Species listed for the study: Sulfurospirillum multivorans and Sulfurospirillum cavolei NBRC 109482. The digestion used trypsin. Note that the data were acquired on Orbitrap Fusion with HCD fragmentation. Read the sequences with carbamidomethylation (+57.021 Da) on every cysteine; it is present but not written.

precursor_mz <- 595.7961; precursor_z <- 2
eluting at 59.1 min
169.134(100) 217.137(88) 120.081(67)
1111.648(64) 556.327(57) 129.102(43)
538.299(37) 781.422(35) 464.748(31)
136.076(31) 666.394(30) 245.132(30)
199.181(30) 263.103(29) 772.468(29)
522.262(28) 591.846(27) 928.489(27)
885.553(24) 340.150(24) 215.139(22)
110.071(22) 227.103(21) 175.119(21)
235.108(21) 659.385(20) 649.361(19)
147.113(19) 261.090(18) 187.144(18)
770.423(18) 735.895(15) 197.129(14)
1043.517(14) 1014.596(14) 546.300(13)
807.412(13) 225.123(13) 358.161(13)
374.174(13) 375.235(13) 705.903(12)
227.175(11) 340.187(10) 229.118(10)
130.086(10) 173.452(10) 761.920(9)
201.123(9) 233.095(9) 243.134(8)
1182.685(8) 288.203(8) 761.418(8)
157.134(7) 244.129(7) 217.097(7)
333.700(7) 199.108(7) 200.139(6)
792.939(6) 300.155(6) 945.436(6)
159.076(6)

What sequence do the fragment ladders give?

Neutral precursor mass: 1189.578 Da, from m/z 595.7961 at charge 2+.

Here is the y series, read from the C-terminus and starting from water plus a proton (19.018):
y1 175.119: +156.101 = R
y3 375.235: +200.116 = a gap that could be L/I + S, or T + V
y4 538.299: +163.064 = Y
y5 666.394: +128.095 = K
y6 781.422: +115.028 = D
y7 928.489: +147.067 = F
y8 1043.517: +115.028 = D
Gap between the last y ion and the whole peptide (MH+): 147.07 = F

Result: FDFDKY[200.116 Da]R, incomplete where a mass is shown.

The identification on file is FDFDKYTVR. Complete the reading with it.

200.116 Da is TV, whose residues add up to 200.116.
Peptide mass: 1189.577 Da (calculated).

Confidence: confident
Assignments: 120.08 [immonium F] | 136.08 [immonium Y] | 175.12 [y1] | 235.11 [a2] | 263.10 [b2] | 333.70 [y5^2] | 375.24 [y3] | 464.75 [y7^2] | 522.26 [y8^2] | 538.30 [y4] | 649.36 [y5-17] | 666.39 [y5] | 781.42 [y6] | 928.49 [y7] | 1043.52 [y8]